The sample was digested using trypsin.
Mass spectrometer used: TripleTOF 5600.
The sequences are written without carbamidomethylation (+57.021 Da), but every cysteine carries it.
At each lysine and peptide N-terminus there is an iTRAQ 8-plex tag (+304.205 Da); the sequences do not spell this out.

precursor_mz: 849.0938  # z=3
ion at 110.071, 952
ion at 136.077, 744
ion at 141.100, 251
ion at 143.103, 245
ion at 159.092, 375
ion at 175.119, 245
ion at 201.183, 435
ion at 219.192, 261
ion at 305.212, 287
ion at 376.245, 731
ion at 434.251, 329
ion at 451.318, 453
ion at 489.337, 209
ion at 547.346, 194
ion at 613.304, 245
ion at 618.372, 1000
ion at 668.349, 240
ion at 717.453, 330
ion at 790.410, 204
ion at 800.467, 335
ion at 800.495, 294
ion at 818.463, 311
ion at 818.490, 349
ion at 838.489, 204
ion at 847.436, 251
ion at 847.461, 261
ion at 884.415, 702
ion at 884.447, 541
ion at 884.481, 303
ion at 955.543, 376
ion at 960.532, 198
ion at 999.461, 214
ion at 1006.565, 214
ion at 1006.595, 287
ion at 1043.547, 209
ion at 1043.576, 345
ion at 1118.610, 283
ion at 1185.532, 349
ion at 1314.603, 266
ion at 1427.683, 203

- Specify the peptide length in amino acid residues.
  Number of residues: 19.

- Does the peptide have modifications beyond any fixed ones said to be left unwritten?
  Yes, it has deamidation on N12.

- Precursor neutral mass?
  2544.260 Da; that is (m/z − 1.00728) times 3.

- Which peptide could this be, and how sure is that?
  ALEVTHYLEGEN(+0.98)YVFWGGR
Probability: 0.98
Lower-ranked matches: n/a

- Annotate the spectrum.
  imm(H) (110.071), imm(Y) (136.077), imm(W) (159.092), y1 (175.119), whole tag (305.212), b1 (376.245), b2 (489.337), b3 (618.372), b4 (717.453), b5-H2O (800.495), b5 (818.490), y7 (884.447), b6 (955.543), y8 (999.461), b7 (1118.610), y10 (1185.532), y12 (1427.683)

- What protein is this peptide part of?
  Xylose isomerase (Ahy_B03g064806, A0A445A0D9), residues 238 to 256 (other genes whose proteins hold it: 1).

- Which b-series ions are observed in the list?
  b1, b2, b3, b4, b5, b6 and b7.